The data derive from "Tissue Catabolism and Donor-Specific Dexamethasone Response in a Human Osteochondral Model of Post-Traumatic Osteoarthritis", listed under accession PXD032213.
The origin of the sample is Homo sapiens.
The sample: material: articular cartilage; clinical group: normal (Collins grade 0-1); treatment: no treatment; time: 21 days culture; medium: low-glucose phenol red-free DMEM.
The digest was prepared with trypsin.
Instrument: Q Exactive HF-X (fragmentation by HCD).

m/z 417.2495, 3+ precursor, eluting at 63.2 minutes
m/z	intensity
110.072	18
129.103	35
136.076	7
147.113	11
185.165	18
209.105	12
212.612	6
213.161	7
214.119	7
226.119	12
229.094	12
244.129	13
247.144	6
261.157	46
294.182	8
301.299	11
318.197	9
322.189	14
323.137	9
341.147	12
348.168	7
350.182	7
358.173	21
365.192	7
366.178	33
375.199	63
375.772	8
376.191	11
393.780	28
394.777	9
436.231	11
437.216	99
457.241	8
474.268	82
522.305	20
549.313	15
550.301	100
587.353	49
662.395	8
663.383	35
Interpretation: N[Deamidated]LHALILVNNK (98%)
PTMs: deamidation on N1
Calculated mass: 1248.7190 Da
Intensity explained: 80%
Source protein: Decorin (DCN, P07585)
Taxon: Homo sapiens
Neutral mass: 1248.727 Da
Residues whose order the peaks leave open: N1-H3
Interpreted peaks:
110.072	18	imm. H
129.103	35	y1-H2O
136.076	7	none
147.113	11	y1
185.165	18	int. LV-CO
209.105	12	int. HA
212.612	6	none
213.161	7	int. LV
214.119	7	int. VN
226.119	12	none
229.094	12	int. NN
244.129	13	y2-NH3
247.144	6	none
261.157	46	y2
294.182	8	y5^2+
301.299	11	none
318.197	9	none
322.189	14	int. LHA
323.137	9	none
341.147	12	none
348.168	7	b3-H2O
350.182	7	none
358.173	21	y3-NH3
365.192	7	none
366.178	33	b3
375.199	63	y3
375.772	8	none
376.191	11	none
393.780	28	none
394.777	9	none
436.231	11	none
437.216	99	b4
457.241	8	y4-NH3
474.268	82	y4
522.305	20	a5
549.313	15	none
550.301	100	b5
587.353	49	y5
662.395	8	none
663.383	35	b6